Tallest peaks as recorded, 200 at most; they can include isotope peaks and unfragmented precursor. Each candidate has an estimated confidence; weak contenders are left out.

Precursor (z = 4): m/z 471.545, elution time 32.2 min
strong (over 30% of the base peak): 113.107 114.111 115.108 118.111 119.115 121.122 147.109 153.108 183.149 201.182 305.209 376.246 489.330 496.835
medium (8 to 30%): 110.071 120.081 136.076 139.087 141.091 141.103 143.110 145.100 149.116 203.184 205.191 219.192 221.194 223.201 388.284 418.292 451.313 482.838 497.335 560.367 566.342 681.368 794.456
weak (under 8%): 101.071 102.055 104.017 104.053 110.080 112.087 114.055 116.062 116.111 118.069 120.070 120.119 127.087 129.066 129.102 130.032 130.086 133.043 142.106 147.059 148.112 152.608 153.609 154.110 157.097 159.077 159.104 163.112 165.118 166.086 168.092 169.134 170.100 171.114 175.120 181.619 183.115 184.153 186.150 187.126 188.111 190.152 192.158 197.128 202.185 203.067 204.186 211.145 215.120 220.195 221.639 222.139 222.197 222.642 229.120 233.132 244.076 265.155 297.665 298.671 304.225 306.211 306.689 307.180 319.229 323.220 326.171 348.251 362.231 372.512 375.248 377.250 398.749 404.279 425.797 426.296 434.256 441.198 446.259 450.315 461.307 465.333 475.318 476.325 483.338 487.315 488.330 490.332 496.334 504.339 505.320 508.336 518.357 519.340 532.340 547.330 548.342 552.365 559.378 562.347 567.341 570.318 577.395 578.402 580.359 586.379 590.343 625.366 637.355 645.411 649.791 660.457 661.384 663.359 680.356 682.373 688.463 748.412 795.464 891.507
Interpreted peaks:
- 113.107: reporter ion
- 121.122: reporter ion
- 118.111: reporter ion
- 114.111: reporter ion
- 119.115: reporter ion
- 115.108: reporter ion
- 376.246: b1
- 496.835: b4++
- 489.330: b2
- 305.209: intact tag
- 451.313: y1
- 681.368: y3
- 560.367: b3
- 566.342: y2
- 794.456: y4
- 497.335: b4++ M+1
- 326.171: int. PLD
- 116.111: reporter ion
- 120.119: reporter ion
- 490.332: b2 M+1
- 891.507: y5
- 446.259: y5++
- 377.250: b1 M+1
- 348.251: a1
- 488.330: b4-NH3++
- 795.464: y4 M+1
- 682.373: y3 M+1
- 567.341: y2 M+1
- 306.211: intact tag M+1
- 441.198: int. PLDD
- 548.342: y2-H2O
- 663.359: y3-H2O
Leading candidate: [iTRAQ8plex]-ALAK[iTRAQ8plex]PLDDK[iTRAQ8plex]
Confidence: very high
Molecular formula: C64[13C]21H147N20[15N]3O23
Intensity explained: 54%
Cleavages seen: 8 of 8
Measured neutral mass: 1882.151 Da
Order not shown by the fragments: none

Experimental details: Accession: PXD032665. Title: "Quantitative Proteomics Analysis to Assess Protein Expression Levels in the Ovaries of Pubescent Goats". Source species: Capra hircus. Conditions of this sample: strain: Anhui white goat; material: ovary; itraq mix: prepubertal and pubertal ovaries. The proteins were cleaved with trypsin. Run on Q Exactive HF.